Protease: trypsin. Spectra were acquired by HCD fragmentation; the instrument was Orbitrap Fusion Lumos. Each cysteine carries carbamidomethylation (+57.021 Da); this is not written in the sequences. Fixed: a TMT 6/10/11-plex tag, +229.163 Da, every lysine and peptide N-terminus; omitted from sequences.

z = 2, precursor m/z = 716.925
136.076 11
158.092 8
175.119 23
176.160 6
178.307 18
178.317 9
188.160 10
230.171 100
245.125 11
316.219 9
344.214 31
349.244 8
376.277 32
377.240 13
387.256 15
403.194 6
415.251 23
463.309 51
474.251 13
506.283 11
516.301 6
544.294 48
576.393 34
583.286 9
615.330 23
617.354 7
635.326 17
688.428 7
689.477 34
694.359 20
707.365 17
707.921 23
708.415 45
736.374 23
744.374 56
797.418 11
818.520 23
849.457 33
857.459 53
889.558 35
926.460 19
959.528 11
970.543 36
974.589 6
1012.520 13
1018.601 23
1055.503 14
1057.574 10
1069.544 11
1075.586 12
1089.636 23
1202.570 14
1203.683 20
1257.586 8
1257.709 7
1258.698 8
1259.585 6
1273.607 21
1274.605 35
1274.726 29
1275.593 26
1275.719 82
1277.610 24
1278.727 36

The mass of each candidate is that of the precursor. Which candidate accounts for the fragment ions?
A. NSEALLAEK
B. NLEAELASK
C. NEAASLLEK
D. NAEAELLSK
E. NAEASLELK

Answer: D (NAEAELLSK). Looking at matched b and y ions, we get 4 for A, 6 for B, 8 for C, 16 for D and 10 for E.

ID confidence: 99%
Interpreted peaks: cleaved tag (230.171); a1+ (316.219); b1+ (344.214); y1+ (376.277); a2+ (387.256); b2+ (415.251); y2+ (463.309); a3+ (516.301); b3+ (544.294); y3+ (576.393); b4+ (615.330); y4+ (689.477); precursor-H2O++ (707.921); precursor-NH3++ (708.415); b5+ (744.374); y5+ (818.520); b6+ (857.459); y6+ (889.558); b7+ (970.543); y7+ (1018.601); b8+ (1057.574); y8+ (1089.636)
Likely also present: FEETLYGTSR (2+), giving y1+ (175.119); b2+ (506.283); y5+ (583.286); b3+ (635.326); b4+ (736.374); y7+ (797.418); b5+ (849.457); y8+ (926.460); b6+ (1012.520); y9+ (1055.503); b7+ (1069.544)